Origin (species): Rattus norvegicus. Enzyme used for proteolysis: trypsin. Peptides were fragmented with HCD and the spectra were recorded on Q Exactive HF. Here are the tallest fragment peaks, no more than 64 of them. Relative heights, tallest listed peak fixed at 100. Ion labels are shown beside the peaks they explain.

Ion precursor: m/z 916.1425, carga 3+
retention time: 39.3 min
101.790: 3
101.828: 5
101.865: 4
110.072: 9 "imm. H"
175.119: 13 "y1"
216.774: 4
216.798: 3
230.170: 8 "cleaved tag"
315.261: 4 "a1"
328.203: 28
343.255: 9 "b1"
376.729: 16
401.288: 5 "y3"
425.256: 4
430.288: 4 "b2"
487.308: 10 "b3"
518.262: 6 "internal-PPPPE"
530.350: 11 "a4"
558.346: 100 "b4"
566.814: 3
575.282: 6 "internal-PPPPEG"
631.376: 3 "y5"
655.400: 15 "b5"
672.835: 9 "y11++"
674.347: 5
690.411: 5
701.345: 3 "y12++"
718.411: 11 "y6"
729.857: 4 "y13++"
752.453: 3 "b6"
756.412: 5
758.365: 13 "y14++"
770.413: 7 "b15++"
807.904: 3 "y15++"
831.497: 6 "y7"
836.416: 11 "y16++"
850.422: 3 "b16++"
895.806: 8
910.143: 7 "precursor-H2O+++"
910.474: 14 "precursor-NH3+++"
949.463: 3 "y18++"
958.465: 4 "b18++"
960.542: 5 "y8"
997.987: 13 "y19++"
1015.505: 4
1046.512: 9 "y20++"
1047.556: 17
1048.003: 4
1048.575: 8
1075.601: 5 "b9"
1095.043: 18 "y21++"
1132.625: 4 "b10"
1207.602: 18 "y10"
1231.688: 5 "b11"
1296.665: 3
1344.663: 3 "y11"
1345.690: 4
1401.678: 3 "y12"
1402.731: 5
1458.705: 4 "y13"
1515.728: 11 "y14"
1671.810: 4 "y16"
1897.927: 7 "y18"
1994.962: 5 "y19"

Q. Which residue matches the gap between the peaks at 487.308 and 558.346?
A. Observed 71.038, residue mass 71.037, matched to alanine (A).

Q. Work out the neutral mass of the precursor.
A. 2745.406 Da. Working: subtract the proton mass 1.00728 from the m/z, then multiply by 3.

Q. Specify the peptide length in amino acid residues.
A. Length: 25 residues.

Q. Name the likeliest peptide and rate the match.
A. {"(tmt)-LSGAPPPPEGVGGGHC(cam)SEISTELIR": "99%"}

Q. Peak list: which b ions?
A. b1, b2, b3, b4, b5, b6, b9, b10, b11, b15, b16 and b18.

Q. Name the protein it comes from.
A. Conserved oligomeric Golgi complex subunit 4 (Cog4, A6IZ72), residues 10 to 34.